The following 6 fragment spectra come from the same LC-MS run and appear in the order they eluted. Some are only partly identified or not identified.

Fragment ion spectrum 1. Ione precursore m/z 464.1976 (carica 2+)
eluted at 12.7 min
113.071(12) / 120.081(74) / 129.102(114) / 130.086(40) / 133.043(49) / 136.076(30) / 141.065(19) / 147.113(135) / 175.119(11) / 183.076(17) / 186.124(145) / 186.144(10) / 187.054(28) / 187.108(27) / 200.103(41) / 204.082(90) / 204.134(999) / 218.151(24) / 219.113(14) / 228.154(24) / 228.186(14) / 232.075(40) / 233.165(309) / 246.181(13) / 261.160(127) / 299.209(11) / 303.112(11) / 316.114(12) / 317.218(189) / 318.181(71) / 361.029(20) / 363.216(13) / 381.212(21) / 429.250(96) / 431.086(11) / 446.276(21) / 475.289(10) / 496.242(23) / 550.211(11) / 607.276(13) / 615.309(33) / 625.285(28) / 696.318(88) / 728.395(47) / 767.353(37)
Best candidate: C[Carbamidomethyl]AAEDYAK
Match confidence: 99%
Error: +0.3 ppm | Intensity explained: 23% | Protein: Fibronectin type-II domain-containing protein (LOC100070087, A0A3Q2HNU3) | Stretches of unproven order: none
Fragment ions:
- y1, 147.113
- y2, 218.151
- y3, 381.212
- y4, 496.242
- y5, 625.285
- y6, 696.318
- y7, 767.353
- b2, 232.075
- b3, 303.112
- y1-18, 129.102
- y1-17, 130.086
- y5-18, 607.276
- a1, 133.043
- a2, 204.082
- Imm-Y, 136.076

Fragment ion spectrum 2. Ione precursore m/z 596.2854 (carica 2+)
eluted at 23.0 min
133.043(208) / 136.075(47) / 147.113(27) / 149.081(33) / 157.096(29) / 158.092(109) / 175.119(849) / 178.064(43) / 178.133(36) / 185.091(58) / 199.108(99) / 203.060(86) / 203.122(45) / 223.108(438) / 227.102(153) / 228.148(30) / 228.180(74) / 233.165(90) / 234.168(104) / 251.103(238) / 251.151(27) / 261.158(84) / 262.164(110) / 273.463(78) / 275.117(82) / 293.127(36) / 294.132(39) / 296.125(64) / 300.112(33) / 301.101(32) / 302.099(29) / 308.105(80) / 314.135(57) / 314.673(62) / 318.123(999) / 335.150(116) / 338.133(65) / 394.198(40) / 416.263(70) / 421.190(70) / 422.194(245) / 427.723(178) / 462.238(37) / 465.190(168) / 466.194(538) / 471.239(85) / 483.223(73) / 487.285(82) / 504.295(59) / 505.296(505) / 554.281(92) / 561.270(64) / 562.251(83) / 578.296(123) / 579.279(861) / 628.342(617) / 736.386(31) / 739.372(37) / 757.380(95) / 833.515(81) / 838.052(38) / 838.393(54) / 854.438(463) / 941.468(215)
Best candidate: SYSPEPDQLR
Match confidence: 99%
Error: -0.4 ppm | Intensity explained: 38% | Protein: Tripeptidyl-peptidase 1 (TPP1, F6TJX5) | Stretches of unproven order: S1-Y2, P6-D7, Q8-L9
Fragment ions:
- y1, 175.119
- y3, 416.263
- y5, 628.342
- y5(2+), 314.673
- y6, 757.380
- y7, 854.438
- y7(2+), 427.723
- y8, 941.468
- y8(2+), 471.239
- b2, 251.103
- b3, 338.133
- y1-17, 158.092
- y6-18, 739.372
- y8-18(2+), 462.238
- a2, 223.108
- int(SPE-18), 296.125
- int(SPE), 314.135
- Imm-Y, 136.075

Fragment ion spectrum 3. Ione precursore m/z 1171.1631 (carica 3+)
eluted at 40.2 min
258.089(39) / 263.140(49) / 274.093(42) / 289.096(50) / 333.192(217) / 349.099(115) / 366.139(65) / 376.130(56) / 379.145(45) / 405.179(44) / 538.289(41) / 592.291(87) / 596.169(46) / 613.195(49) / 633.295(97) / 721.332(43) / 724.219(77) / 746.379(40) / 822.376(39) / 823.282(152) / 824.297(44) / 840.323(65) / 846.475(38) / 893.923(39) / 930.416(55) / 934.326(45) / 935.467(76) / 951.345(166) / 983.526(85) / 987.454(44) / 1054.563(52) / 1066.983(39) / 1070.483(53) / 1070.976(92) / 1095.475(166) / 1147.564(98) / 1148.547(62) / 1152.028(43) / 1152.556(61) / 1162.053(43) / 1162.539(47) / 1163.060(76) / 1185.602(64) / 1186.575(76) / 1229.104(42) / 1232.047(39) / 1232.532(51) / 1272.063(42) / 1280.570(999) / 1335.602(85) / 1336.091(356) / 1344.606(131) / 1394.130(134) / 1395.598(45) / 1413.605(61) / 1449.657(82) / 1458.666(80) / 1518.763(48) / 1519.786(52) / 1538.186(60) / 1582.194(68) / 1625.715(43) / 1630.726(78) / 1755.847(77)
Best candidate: MGC[Carbamidomethyl]SC[Carbamidomethyl]QVQPC[Carbamidomethyl]IGC[Carbamidomethyl]WRPC[Carbamidomethyl]PEPDLTEC[Carbamidomethyl]VWK picked at isotope +1
Match confidence: 99%
Intensity explained: 65% | Protein: NTR domain-containing protein (A0A3Q2H1I2) | Stretches of unproven order: M1-C3, C13-W14, P16-E19, P20-D21, C25-V26, W27-K28
Fragment ions:
- y2, 333.192
- y4, 592.291
- y5, 721.332
- y6, 822.376
- y7, 935.467
- y9, 1147.564
- y13, 1630.726
- y14(2+), 893.923
- y16(2+), 1066.983
- y17(2+), 1095.475
- y18(2+), 1152.028
- y19(2+), 1232.047
- y20(2+), 1280.570
- y21(2+), 1344.606
- y22(2+), 1394.130
- y24(2+), 1538.186
- b3, 349.099
- b5, 596.169
- b6, 724.219
- b7, 823.282
- b8, 951.345
- b23(2+), 1395.598
- y20-17(2+), 1272.063
- y21-18(2+), 1335.602
- y21-17(2+), 1336.091
- y23-17(2+), 1449.657
- b8-17, 934.326
- int(PC[Carbamidomethyl]), 258.089
- int(C[Carbamidomethyl]Q), 289.096
- int(SC[Carbamidomethyl]Q), 376.130

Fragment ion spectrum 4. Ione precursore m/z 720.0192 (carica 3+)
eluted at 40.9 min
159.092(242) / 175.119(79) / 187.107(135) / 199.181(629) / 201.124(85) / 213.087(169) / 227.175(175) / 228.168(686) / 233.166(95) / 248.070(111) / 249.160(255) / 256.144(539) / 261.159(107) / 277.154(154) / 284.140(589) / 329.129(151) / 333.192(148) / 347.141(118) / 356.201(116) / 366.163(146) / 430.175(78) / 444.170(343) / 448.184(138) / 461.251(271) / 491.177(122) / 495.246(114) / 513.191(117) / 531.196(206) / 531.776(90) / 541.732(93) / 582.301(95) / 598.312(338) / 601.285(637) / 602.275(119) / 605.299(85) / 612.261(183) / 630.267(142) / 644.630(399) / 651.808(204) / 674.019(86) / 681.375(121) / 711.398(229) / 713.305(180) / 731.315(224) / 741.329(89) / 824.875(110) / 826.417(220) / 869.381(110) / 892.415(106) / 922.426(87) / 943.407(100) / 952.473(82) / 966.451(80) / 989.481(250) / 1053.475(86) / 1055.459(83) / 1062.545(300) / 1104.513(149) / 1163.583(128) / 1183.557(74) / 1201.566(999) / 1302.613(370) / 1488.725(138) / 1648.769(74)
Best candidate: LIPWC[Carbamidomethyl]SVTPDYDLHGAWK
Match confidence: 99%
Error: +0.2 ppm | Intensity explained: 67% | Protein: Fibronectin type-II domain-containing protein (LOC100070087, A0A3Q2HNU3) | Stretches of unproven order: P3-W4, S6-V7, G15-A16, W17-K18
Fragment ions:
- y2, 333.192
- y4, 461.251
- y5, 598.312
- y6, 711.398
- y6(2+), 356.201
- y7, 826.417
- y8, 989.481
- y8(2+), 495.246
- y9, 1104.513
- y10, 1201.566
- y10(2+), 601.285
- y11, 1302.613
- y11(2+), 651.808
- y13, 1488.725
- y14(2+), 824.875
- y16(2+), 966.451
- y16(3+), 644.630
- b2, 227.175
- y10-18, 1183.557
- a2, 199.181
- int(SV), 187.107
- int(VT), 201.124
- int(PD), 213.087
- int(C[Carbamidomethyl]S), 248.070
- int(PW-28), 256.144
- int(PW), 284.140
- int(C[Carbamidomethyl]SV-18), 329.129
- int(C[Carbamidomethyl]SV), 347.141
- int(PWC[Carbamidomethyl]), 444.170
- int(C[Carbamidomethyl]SVT), 448.184
- int(PDYD), 491.177
- int(PWC[Carbamidomethyl]SV), 630.267
- int(PWC[Carbamidomethyl]SVT), 731.315
- Imm-W, 159.092

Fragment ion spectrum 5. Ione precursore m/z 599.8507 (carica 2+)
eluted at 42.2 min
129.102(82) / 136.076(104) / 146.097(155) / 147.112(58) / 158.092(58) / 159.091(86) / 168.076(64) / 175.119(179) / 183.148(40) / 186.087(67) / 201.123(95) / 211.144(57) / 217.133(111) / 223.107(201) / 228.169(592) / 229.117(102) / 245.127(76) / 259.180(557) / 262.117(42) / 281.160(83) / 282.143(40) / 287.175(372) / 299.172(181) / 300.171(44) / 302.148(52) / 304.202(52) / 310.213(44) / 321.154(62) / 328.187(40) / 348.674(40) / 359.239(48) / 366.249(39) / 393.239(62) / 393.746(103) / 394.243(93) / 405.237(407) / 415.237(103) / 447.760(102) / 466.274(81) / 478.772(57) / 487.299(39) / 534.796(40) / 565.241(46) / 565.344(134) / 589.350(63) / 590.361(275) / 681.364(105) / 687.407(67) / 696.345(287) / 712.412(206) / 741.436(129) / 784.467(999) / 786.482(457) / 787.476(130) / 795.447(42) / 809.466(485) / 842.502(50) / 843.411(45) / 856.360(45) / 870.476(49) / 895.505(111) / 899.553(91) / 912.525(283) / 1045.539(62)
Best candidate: [Delta:H(2)C(2)]-LFQPSIQLAR
Match confidence: 70%
Lower-ranked matches: something else (confidence 30%)
Fragment ions:
- y1, 175.119
- y3, 359.239
- y4, 487.299
- y6, 687.407
- y7, 784.467
- y8, 912.525
- b2, 287.175
- b3, 415.237
- y1-17, 158.092
- y8-17, 895.505
- y8-18(2+), 447.760
- a2, 259.180

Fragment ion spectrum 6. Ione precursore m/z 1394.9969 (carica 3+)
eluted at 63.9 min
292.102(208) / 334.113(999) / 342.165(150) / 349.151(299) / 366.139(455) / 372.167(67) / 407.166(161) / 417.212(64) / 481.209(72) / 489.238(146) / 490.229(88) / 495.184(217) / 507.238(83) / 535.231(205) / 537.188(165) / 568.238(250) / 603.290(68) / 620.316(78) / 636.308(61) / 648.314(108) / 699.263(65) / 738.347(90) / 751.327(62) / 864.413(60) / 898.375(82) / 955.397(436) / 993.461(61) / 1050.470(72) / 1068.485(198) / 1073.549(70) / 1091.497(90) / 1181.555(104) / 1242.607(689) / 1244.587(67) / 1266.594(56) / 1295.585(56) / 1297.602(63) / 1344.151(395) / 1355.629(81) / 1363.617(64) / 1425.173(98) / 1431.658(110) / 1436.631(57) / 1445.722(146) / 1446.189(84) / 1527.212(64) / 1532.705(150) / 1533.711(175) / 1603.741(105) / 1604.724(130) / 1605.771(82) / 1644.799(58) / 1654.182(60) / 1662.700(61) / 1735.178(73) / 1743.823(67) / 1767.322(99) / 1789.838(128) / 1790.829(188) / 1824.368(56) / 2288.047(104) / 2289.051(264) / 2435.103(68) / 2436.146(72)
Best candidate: YGQWISTDDEVIIEHYTQLVWATSYLIGC[Carbamidomethyl]GISSC[Carbamidomethyl]SK picked at isotope +3
Match confidence: 60%
Lower-ranked matches: YGQWISTDDEVIIEHYTQ[Deamidated]LVWATSYLIGC[Carbamidomethyl]GISSC[Carbamidomethyl]SK picked at isotope +2 (confidence 30%)
A deamidated peptide is hard to tell from a heavier isotope of the unmodified one.
Fragment ions for the first candidate:
- y4, 481.209
- y5, 568.238
- y7, 738.347
- y8, 898.375
- y9, 955.397
- y10, 1068.485
- y11, 1181.555
- y13, 1431.658
- y14, 1532.705
- y15, 1603.741
- y16, 1789.838
- b3, 349.151
- b4, 535.231
- b5, 648.314
- y10-18, 1050.470
- a4, 507.238
- a5, 620.316
- int(GQW), 372.167
- y14 iso1, 1533.711
- y16 iso1, 1790.829

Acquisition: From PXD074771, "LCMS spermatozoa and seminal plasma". organism=Equus caballus. Paired proteomic comparison of seminal plasma and spermatozoa fractions obtained from the same ejaculates of adult stallions. The aim is to compare abundance-based functional specialization between the two semen compartments. Ejaculates separated into seminal plasma and sperm pellet; proteins digested and analysed by Vanquish nanoLC with Orbitrap Exploris 240 in DDA mode; Sequest HT search against horse UniProt proteome, 1% FDR. Cleavage enzyme: trypsin. These are HCD spectra.